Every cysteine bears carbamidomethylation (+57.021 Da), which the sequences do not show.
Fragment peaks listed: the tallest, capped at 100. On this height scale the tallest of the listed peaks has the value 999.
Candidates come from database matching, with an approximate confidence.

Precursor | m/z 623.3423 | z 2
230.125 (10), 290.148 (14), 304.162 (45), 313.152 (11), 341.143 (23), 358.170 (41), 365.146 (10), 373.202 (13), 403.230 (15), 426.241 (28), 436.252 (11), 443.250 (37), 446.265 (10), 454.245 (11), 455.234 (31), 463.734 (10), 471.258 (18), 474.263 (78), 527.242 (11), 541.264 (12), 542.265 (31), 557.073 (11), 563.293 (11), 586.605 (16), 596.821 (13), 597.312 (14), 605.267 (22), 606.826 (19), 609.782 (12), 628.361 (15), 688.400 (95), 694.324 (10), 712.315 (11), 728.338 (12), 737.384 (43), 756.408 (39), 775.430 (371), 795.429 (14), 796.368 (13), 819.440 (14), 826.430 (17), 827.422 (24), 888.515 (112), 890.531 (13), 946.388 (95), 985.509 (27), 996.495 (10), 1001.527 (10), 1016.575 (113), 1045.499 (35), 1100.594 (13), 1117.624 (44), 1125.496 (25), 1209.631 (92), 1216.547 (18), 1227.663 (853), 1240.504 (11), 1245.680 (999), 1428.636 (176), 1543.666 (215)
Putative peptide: QTGALSK(+86.04)AIDR
Assignment confidence: good, 90%
Also possible: none
Modifications: hydroxyisobutyrylation on K7; Molecular formula: C52H92N16O19; Precursor mass error: -1.9 ppm; Bond coverage: 8 of 10; From protein: Iron-sulfur clusters transporter ABCB7, mitochondrial (Abcb7, Q61102); Location: 245-255; Taxon: Mus musculus; Residues whose order the peaks leave open: G3-A4, D10-R11
Peak annotations: 290.148: y2, 403.230: y3, 474.263: y4, 688.400: y5, 775.430: y6, 888.515: y7, 1016.575: y9, 1117.624: y10, 358.170: b4, 471.258: b5, 436.252: y7-NH3^2, 1100.594: y10-NH3, 341.143: b4-NH3, 541.264: b6-NH3, 826.430: b8-NH3, 1245.680: prec

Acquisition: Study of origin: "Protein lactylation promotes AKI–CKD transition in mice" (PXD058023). Organism: Mus musculus. Sample conditions: material: kidney. Digested with trypsin. MS used: timsTOF Pro. Processing: isotope clusters collapsed and converted to charge 1; other peaks left as measured.